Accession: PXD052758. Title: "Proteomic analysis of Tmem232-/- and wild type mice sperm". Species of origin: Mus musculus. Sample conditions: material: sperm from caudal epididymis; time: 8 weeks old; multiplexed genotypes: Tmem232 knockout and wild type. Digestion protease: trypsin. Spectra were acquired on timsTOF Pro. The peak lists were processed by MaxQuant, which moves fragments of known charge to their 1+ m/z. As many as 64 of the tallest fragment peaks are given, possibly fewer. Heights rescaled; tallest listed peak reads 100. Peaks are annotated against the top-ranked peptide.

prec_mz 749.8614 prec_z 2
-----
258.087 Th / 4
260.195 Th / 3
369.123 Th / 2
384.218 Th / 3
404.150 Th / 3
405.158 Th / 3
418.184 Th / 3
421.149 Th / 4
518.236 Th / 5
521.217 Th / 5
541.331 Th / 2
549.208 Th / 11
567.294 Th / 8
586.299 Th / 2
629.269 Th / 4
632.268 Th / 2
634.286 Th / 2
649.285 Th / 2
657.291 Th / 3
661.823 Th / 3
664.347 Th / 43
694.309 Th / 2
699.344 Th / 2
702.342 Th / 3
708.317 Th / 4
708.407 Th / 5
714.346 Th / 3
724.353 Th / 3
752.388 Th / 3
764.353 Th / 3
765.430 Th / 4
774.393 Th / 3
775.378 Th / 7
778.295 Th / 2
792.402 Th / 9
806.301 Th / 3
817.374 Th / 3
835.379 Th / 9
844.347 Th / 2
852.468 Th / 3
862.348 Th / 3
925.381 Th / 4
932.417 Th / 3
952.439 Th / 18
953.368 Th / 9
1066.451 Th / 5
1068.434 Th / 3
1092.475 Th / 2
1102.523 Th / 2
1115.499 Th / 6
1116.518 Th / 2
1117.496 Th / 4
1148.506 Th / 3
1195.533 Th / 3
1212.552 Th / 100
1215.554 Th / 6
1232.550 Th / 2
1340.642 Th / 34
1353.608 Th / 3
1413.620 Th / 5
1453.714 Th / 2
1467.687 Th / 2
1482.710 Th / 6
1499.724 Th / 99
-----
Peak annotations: {"260.20": "y2", "567.29": "y4", "664.35": "y5", "792.40": "y6", "952.44": "y7", "1115.50": "y8", "1212.55": "y9", "1340.64": "y10", "714.35": "y11++", "384.22": "b4", "835.38": "b7", "418.18": "b7++", "932.42": "b8", "1092.48": "b9", "775.38": "y6-NH3", "1195.53": "y9-NH3", "817.37": "b7-H2O", "258.09": "int. PC[+57.0215]", "405.16": "int. PC[+57.0215]F", "549.21": "int. PYC[+57.0215]Q"}
ID: ASKPYC[+57.0215]QPC[+57.0215]FLK
Posterior probability: 99%
PTMs: carbamidomethylation on C6 and carbamidomethylation on C9; Monoisotopic mass: 1497.7108 Da; Precursor mass error: -1.7 ppm; Explained intensity: 53%; Bonds covered: 10 of 11; Source protein: Transforming growth factor beta-1-induced transcript 1 protein (Tgfb1i1, Q62219); Measured neutral mass: 1497.708 Da